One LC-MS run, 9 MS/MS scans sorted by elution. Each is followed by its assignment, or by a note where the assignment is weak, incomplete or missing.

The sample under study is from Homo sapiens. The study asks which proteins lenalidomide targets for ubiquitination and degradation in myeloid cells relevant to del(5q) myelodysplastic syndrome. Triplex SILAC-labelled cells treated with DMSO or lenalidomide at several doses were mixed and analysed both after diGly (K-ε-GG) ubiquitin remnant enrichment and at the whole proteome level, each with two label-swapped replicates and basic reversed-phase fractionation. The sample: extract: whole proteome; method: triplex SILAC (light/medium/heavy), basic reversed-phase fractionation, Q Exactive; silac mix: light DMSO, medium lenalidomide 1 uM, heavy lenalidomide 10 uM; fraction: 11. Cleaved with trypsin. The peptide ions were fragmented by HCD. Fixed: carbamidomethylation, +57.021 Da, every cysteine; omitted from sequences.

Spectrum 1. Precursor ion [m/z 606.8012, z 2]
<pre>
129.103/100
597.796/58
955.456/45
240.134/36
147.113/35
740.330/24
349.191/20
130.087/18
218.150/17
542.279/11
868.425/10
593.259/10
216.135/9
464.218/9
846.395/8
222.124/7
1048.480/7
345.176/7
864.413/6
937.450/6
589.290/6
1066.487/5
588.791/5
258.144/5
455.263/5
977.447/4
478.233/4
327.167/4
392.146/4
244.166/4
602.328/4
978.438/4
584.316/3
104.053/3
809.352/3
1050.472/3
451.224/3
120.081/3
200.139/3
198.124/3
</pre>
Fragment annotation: 147.113 [y1+], 218.150 [y2+], 349.191 [y3+], 464.218 [y4+], 593.259 [y5+], 740.330 [y6+], 868.425 [y7+], 955.456 [y8+], 478.233 [y8++], 542.279 [y9++], 258.144 [b2+], 345.176 [b3+], 864.413 [b7+], 1066.487 [b9+], 129.103 [y1-H2O+], 130.087 [y1-NH3+], 200.139 [y2-H2O+], 937.450 [y8-H2O+], 240.134 [b2-H2O+], 327.167 [b3-H2O+], 455.263 [b4-H2O+], 602.328 [b5-H2O+], 846.395 [b7-H2O+], 977.447 [b8-H2O+], 1048.480 [b9-H2O+], 597.796 [precursor-H2O++], 198.124 [KS-H2O internal], 216.135 [KS internal], 392.146 [FED internal], 104.053 [imm M], 120.081 [imm F]
Peptide: EKSKFEDMAK (90%)

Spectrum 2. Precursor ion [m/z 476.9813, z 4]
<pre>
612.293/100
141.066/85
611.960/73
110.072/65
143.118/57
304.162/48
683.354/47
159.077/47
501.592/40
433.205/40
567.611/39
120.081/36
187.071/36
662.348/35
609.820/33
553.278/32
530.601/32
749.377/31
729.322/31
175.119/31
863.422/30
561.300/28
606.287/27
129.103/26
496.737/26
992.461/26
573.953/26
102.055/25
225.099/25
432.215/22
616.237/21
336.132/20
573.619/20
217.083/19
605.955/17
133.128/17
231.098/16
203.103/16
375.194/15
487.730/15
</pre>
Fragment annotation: 175.119 [y1+], 304.162 [y2+], 433.205 [y3+], 561.300 [y4+], 662.348 [y5+], 749.377 [y6+], 375.194 [y6++], 863.422 [y7+], 432.215 [y7++], 992.461 [y8+], 496.737 [y8++], 553.278 [y9++], 609.820 [y10++], 683.354 [y11++], 501.592 [y12+++], 530.601 [y13+++], 573.619 [y14+++], 611.960 [y15+++], 187.071 [b2+], 487.730 [y8-H2O++], 159.077 [a2+], 217.083 [ES internal], 225.099 [SH internal], 102.055 [imm E], 110.072 [imm H], 120.081 [imm F], 573.953 [y14+++ 13C], 612.293 [y15+++ 13C]
Peptide: ADESHFLIENSTKEER (99%)

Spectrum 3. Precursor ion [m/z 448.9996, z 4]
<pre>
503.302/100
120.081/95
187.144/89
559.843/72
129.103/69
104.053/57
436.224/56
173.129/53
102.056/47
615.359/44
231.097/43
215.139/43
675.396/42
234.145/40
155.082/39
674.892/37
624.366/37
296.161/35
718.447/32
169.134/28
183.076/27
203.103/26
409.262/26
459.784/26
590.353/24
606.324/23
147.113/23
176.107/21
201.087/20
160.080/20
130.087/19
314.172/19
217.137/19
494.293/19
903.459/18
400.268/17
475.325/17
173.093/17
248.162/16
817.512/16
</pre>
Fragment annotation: 147.113 [y1+], 234.145 [y2+], 475.325 [y4+], 590.353 [y5+], 718.447 [y6+], 817.512 [y7+], 409.262 [y7++], 459.784 [y8++], 503.302 [y9++], 559.843 [y10++], 624.366 [y11++], 674.892 [y12++], 201.087 [b2+], 314.172 [b3+], 129.103 [y1-H2O+], 130.087 [y1-NH3+], 494.293 [y9-H2O++], 615.359 [y11-H2O++], 183.076 [b2-H2O+], 296.161 [b3-H2O+], 102.056 [a1+], 173.093 [a2+], 203.103 [TE-CO internal], 231.097 [TE internal], 104.053 [imm M], 675.396 [y12++ 13C]
Peptide: EALMTELSTVKDKLSK (99%)

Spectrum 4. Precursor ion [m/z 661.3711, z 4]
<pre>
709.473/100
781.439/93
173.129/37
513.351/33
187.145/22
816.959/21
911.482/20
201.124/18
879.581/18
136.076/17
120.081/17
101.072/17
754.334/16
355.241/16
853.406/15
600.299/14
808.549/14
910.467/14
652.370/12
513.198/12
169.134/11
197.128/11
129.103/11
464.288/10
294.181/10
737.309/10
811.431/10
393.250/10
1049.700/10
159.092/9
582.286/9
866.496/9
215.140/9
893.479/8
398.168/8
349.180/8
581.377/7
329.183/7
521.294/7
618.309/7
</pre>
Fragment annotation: 513.351 [y4+], 709.473 [y6+], 355.241 [y6++], 808.549 [y7+], 879.581 [y8+], 781.439 [y15++], 521.294 [y15+++], 816.959 [y16++], 866.496 [y17++], 201.124 [b2+], 329.183 [b3+], 618.309 [b6+], 911.482 [b9+], 129.103 [y1-H2O+], 600.299 [b6-H2O+], 893.479 [b9-H2O+], 173.129 [a2+], 169.134 [PV-CO internal], 197.128 [PV internal], 294.181 [PPV internal], 393.250 [PPVV internal], 398.168 [PGNE internal], 464.288 [PPVVA internal], 513.198 [PGNEN[+0.9840] internal], 101.072 [imm Q]
Peptide: SLQTTSPPVVAPGNEN[+0.9840]GLAVPVPLRK (75%) or SLQTTSPPVVAPGN[+0.9840]ENGLAVPVPLRK (15%)

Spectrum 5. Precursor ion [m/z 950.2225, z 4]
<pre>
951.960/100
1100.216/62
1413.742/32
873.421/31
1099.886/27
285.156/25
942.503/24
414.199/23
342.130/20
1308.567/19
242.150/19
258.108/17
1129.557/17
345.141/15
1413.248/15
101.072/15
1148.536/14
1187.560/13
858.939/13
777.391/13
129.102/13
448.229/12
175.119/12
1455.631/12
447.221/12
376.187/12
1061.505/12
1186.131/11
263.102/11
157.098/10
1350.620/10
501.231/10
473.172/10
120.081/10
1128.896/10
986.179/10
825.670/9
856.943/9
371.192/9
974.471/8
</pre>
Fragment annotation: 175.119 [y1+], 1186.131 [y21++], 1413.248 [y26++], 942.503 [y26+++], 986.179 [y27+++], 1099.886 [y30+++], 1128.896 [y31+++], 157.098 [b1+], 285.156 [b2+], 414.199 [b3+], 501.231 [b4+], 1308.567 [b12-H2O+], 129.102 [a1+], 342.130 [PED internal], 345.141 [QES internal], 473.172 [PEDM internal], 101.072 [imm Q], 120.081 [imm F], 1100.216 [y30+++ 13C], 1413.742 [y26++ 13C]
Peptide: [+43.0058]-LQESPEDMPAGQTPHTVILFAHNDLVDKVQPGDR (60%)

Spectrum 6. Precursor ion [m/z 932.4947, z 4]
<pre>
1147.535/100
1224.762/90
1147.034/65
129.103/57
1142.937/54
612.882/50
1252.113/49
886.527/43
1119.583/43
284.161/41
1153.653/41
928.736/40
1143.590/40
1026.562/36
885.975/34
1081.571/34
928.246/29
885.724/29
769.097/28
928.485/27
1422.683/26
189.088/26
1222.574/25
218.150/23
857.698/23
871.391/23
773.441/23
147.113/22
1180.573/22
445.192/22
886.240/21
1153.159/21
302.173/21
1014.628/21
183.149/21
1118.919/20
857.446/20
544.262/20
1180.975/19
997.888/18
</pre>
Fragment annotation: 147.113 [y1+], 218.150 [y2+], 773.441 [y7+], 886.527 [y8+], 1014.628 [y9+], 1224.762 [y11+], 612.882 [y11++], 1153.159 [y21++], 769.097 [y21+++], 1118.919 [y30+++], 189.088 [b2+], 302.173 [b3+], 1422.683 [b13+], 1147.034 [b21++], 1252.113 [b23++], 129.103 [y1-H2O+], 284.161 [b3-H2O+], 928.246 [precursor-NH3++++], 1147.535 [b21++ 13C], 1153.653 [y21++ 13C]
Peptide: STLADYSAQKDLEPESDRSAQPLPLKIEELALAK (90%)

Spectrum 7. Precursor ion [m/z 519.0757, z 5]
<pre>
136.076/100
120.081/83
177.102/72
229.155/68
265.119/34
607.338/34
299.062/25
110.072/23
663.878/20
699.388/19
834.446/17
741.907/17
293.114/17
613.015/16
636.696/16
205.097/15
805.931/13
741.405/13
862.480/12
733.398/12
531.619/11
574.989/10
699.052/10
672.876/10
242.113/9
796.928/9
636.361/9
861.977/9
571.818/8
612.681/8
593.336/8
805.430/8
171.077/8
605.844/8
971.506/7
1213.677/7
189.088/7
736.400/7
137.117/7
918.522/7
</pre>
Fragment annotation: 733.398 [y6+], 834.446 [y7+], 971.506 [y8+], 672.876 [y11++], 741.405 [y12++], 805.430 [y13++], 861.977 [y14++], 574.989 [y14+++], 918.522 [y15++], 612.681 [y15+++], 636.361 [y16+++], 699.052 [y18+++], 205.097 [b2+], 796.928 [y13-NH3++], 177.102 [a2+], 171.077 [ST-H2O internal], 189.088 [ST internal], 265.119 [YE-CO internal], 293.114 [YE internal], 110.072 [imm H], 120.081 [imm F], 136.076 [imm Y], 613.015 [y15+++ 13C], 636.696 [y16+++ 13C], 699.388 [y18+++ 13C], 741.907 [y12++ 13C], 805.931 [y13++ 13C], 862.480 [y14++ 13C]
Peptide: GFYESTALIQHFIIHTGERPFK (99%)

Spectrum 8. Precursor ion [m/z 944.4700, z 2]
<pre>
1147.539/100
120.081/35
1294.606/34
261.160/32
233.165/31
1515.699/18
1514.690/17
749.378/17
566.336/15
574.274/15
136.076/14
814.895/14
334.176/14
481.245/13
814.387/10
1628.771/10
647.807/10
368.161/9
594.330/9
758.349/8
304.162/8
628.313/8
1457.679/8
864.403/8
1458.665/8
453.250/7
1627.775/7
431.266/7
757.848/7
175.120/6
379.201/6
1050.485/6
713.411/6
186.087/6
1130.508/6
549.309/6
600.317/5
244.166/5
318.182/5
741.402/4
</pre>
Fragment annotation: 175.120 [y1+], 304.162 [y2+], 749.378 [y6+], 864.403 [y7+], 1050.485 [y8+], 1147.539 [y9+], 574.274 [y9++], 1294.606 [y10+], 647.807 [y10++], 1457.679 [y11+], 1514.690 [y12+], 757.848 [y12++], 1627.775 [y13+], 814.387 [y13++], 261.160 [b2+], 431.266 [b4+], 594.330 [b5+], 741.402 [b6+], 1130.508 [y9-NH3+], 233.165 [a2+], 566.336 [a5+], 334.176 [LGY internal], 368.161 [GYF internal], 481.245 [LGYF internal], 120.081 [imm F], 136.076 [imm Y], 758.349 [y12++ 13C], 814.895 [y13++ 13C], 1515.699 [y12+ 13C], 1628.771 [y13+ 13C]
Peptide: FLLGYFPWDSTKEER (99%)

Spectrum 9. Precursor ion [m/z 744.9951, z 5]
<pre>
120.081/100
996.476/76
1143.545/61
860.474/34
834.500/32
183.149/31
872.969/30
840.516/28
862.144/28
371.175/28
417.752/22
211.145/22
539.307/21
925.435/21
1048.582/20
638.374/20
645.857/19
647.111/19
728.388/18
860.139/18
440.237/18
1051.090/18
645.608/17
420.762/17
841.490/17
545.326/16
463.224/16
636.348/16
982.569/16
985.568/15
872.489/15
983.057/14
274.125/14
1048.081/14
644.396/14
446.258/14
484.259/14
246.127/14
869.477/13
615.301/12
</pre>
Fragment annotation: 440.237 [y4+], 539.307 [y5+], 638.374 [y6+], 834.500 [y8+], 417.752 [y8++], 869.477 [y17++], 982.569 [y19++], 1048.081 [y20++], 860.139 [y24+++], 636.348 [b6+], 925.435 [b9+], 463.224 [b9++], 996.476 [b10+], 1143.545 [b11+], 860.474 [y17-H2O++], 183.149 [PL-CO internal], 211.145 [PL internal], 246.127 [LC-CO internal], 274.125 [LC internal], 371.175 [PLC internal], 484.259 [PLCL internal], 615.301 [PLCLM internal], 728.388 [PLCLML internal], 120.081 [imm F], 1048.582 [y20++ 13C]
Peptide: LHSLGQSSDAFPLCLMLLSPHPTLEAAPVVVGHAR (90%)